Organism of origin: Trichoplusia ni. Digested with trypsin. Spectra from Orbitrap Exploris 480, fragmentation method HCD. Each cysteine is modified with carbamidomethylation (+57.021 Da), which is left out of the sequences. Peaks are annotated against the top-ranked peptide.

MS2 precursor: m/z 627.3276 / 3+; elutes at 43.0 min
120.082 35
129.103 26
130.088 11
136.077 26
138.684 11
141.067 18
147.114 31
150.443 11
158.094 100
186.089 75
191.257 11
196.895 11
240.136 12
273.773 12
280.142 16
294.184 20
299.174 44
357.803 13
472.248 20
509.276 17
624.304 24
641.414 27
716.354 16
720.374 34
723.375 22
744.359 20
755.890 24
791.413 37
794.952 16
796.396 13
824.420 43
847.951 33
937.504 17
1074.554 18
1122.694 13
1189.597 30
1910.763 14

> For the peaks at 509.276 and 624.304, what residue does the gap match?
The separation is 115.028, consistent with aspartate (D) at residue mass 115.027.

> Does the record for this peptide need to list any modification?
No, nothing to report.

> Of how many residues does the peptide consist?
17 residues in total.

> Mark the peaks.
147.11	y1 +K
294.18	y2 +F
509.28	y4 +NT
624.30	y5 +D
723.38	y6 +V
824.42	y7 +T
937.50	y8 +L
1189.60	y10 +DH
720.37	y12^2 +HL
755.89	y13^2 +A
791.41	y14^2 +A
847.95	y15^2 +L
186.09	b2 +NA
299.17	b3 +L
472.25	b9^2
129.10	y1-18
130.09	y1-17
158.09	a2
280.14	int AAH
120.08	F immonium

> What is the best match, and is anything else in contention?
NALAAHLDHLTVDNTFK (99%)

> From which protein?
Vacuolar protein sorting-associated protein 13D (LOC113504679, A0A7E5WRG5), residues 2048 to 2064.

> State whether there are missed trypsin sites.
None.